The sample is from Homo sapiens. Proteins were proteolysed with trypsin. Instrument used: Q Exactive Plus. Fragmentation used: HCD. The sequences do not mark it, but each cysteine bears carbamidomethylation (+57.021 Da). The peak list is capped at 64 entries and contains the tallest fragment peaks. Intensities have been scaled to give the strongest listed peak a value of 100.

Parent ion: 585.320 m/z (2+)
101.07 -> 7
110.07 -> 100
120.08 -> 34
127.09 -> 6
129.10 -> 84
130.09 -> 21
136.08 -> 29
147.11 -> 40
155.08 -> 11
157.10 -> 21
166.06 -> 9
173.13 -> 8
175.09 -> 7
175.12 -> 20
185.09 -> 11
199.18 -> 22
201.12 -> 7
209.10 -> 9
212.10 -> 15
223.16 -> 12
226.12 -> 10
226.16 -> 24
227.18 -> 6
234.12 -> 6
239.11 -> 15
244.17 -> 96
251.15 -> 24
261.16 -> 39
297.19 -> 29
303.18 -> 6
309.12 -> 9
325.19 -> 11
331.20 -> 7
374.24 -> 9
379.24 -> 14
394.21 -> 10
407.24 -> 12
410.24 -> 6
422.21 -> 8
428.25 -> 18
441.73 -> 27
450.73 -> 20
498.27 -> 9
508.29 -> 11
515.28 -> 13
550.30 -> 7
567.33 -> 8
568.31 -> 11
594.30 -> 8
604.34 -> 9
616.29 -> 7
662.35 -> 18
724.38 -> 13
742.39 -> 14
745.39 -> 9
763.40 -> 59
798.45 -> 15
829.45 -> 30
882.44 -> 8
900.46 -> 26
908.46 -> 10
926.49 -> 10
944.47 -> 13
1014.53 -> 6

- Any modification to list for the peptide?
  No, none to report.

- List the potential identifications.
  GVLHTFSPSPK
Estimated confidence: high, 99%

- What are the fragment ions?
  147.11 → y1+
244.17 → y2+
331.20 → y3+
428.25 → y4+
515.28 → y5+
662.35 → y6+
763.40 → y7+
900.46 → y8+
450.73 → y8++
157.10 → b2+
407.24 → b4+
508.29 → b5+
742.39 → b7+
130.09 → y1-NH3+
226.16 → y2-H2O+
410.24 → y4-H2O+
745.39 → y7-H2O+
882.44 → y8-H2O+
441.73 → y8-H2O++
498.27 → y9-H2O++
724.38 → b7-H2O+
908.46 → b9-H2O+
129.10 → a2+
379.24 → a4+
185.09 → int. SP
223.16 → int. LH-CO
239.11 → int. HT
251.15 → int. LH
110.07 → imm(H)
120.08 → imm(F)

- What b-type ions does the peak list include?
  b2, b4, b5 and b7.

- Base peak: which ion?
  mz=110.07; ion=imm(H); description=the immonium ion of histidine

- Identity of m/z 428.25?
  The ion observed at m/z 428.25 is y4+. It represents the last 4 residues (PSPK), charge 1+.